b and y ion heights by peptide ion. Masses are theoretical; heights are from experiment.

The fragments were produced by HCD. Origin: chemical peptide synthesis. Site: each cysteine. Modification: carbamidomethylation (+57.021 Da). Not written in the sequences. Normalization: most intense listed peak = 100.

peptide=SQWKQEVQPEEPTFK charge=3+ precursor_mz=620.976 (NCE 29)
147.11 ... 9.00 y1
216.10 ... 35.01 b2
294.18 ... 5.00 y2
394.19 ... 7.00 b6++
395.23 ... 3.00 y3
402.18 ... 4.00 b3
424.21 ... 31.01 y7++
443.72 ... 5.00 b7++
492.28 ... 32.01 y4
507.75 ... 1.00 b8++
530.27 ... 2.00 b4
621.32 ... 81.01 y5
658.33 ... 7.00 b5
730.38 ... 4.00 y12++
750.37 ... 11.00 y6
787.37 ... 24.00 b6
823.41 ... 10.00 y13++
847.42 ... 100.00 y7
886.44 ... 18.99 b7
887.44 ... 8.00 y14++
975.48 ... 5.00 y8
1014.50 ... 6.00 b8
1074.55 ... 2.00 y9
1203.59 ... 2.00 y10
1331.65 ... 3.00 y11

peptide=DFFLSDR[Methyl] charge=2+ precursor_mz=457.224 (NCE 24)
189.13 ... 6.00 y1
263.10 ... 43.99 b2
304.16 ... 3.00 y2
326.18 ... 11.00 y5++
391.19 ... 49.00 y3
399.71 ... 1.00 y6++
410.17 ... 16.00 b3
504.28 ... 66.02 y4
523.26 ... 1.00 b4
651.35 ... 100.00 y5

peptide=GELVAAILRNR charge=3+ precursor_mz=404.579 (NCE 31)
175.12 ... 25.00 y1
187.07 ... 32.01 b2
279.68 ... 2.00 y4++
289.16 ... 2.00 y2
300.16 ... 8.00 b3
336.22 ... 3.00 y5++
371.74 ... 12.00 y6++
407.26 ... 91.99 y7++
456.79 ... 85.99 y8++
513.33 ... 100.00 y9++
558.35 ... 3.00 y4
742.47 ... 3.00 y6
813.51 ... 7.00 y7

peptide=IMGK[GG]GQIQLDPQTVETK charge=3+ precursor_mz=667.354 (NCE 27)
147.11 ... 4.00 y1
245.13 ... 12.00 b2
248.16 ... 8.00 y2
302.15 ... 2.00 b3
365.19 ... 3.00 b6++
377.20 ... 7.00 y3
401.72 ... 31.01 y7++
421.73 ... 4.00 b7++
459.23 ... 3.00 y8++
476.27 ... 6.00 y4
485.76 ... 10.00 b8++
542.30 ... 2.00 b9++
544.29 ... 6.00 b4
577.32 ... 10.00 y5
579.80 ... 1.00 y10++
599.82 ... 4.00 b10++
636.35 ... 3.00 y11++
705.38 ... 5.00 y6
729.37 ... 23.00 b6
802.43 ... 100.00 y7
842.46 ... 18.01 b7
849.95 ... 4.00 y14++
878.47 ... 32.01 y15++
917.46 ... 38.99 y8
943.99 ... 16.00 y16++
970.51 ... 11.00 b8
1030.54 ... 38.99 y9
1083.60 ... 3.00 b9
1158.60 ... 15.00 y10
1198.62 ... 6.00 b10
1271.68 ... 4.00 y11
1456.76 ... 4.00 y13

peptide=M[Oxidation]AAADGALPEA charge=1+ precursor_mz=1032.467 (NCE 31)
219.08 ... 38.99 b2
290.12 ... 54.00 b3
316.15 ... 89.99 y3
361.15 ... 35.01 b4
429.23 ... 29.00 y4
476.18 ... 42.99 b5
533.20 ... 68.02 b6
604.24 ... 100.00 b7
717.32 ... 37.01 b8

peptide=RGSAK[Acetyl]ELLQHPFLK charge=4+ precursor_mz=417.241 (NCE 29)
147.11 ... 34.01 y1
214.13 ... 5.00 b2
252.66 ... 7.00 y4++
260.20 ... 21.00 y2
271.66 ... 10.00 b5++
294.84 ... 2.00 y7+++
301.16 ... 21.00 b3
321.19 ... 8.00 y5++
336.18 ... 5.00 b6++
372.20 ... 52.00 b4
385.22 ... 6.00 y6++
407.27 ... 15.00 y3
432.26 ... 2.00 y10+++
441.76 ... 33.01 y7++
498.31 ... 28.00 y8++
504.32 ... 100.00 y4
542.30 ... 41.99 b5
562.83 ... 18.01 y9++
641.38 ... 40.99 y5
647.88 ... 2.00 y10++
671.35 ... 33.01 b6
769.44 ... 27.00 y6
784.43 ... 3.00 b7
882.52 ... 26.00 y7
995.60 ... 2.00 y8

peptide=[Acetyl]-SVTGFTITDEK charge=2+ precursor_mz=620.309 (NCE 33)
147.11 ... 21.00 y1
229.12 ... 28.00 b2
276.16 ... 41.99 y2
330.17 ... 24.00 b3
387.19 ... 13.00 b4
391.18 ... 30.00 y3
427.22 ... 2.00 y7++
492.23 ... 64.99 y4
506.25 ... 2.00 y9++
534.26 ... 3.00 b5
605.31 ... 37.99 y5
635.30 ... 4.00 b6
706.36 ... 64.99 y6
853.43 ... 40.99 y7
910.45 ... 100.00 y8
1011.50 ... 62.01 y9

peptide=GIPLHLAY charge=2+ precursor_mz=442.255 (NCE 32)
171.11 ... 35.01 b2
182.08 ... 100.00 y1
253.12 ... 26.00 y2
259.66 ... 4.00 b5++
268.17 ... 5.00 b3
316.20 ... 3.00 b6++
357.20 ... 37.99 y6++
366.20 ... 3.00 y3
381.25 ... 2.00 b4
503.26 ... 36.01 y4
518.31 ... 96.00 b5
616.35 ... 10.00 y5
631.39 ... 13.00 b6
702.43 ... 13.00 b7
713.40 ... 20.00 y6

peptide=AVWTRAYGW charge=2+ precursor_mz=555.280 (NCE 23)
171.11 ... 34.01 b2
205.10 ... 16.00 y1
262.12 ... 37.99 y2
357.19 ... 6.00 b3
425.18 ... 7.00 y3
458.24 ... 3.00 b4
470.23 ... 100.00 y7++
496.22 ... 3.00 y4
519.76 ... 5.00 y8++
614.34 ... 6.00 b5
652.32 ... 10.00 y5
685.38 ... 10.00 b6
753.37 ... 29.00 y6
848.44 ... 39.99 b7
905.46 ... 21.00 b8
939.45 ... 99.02 y7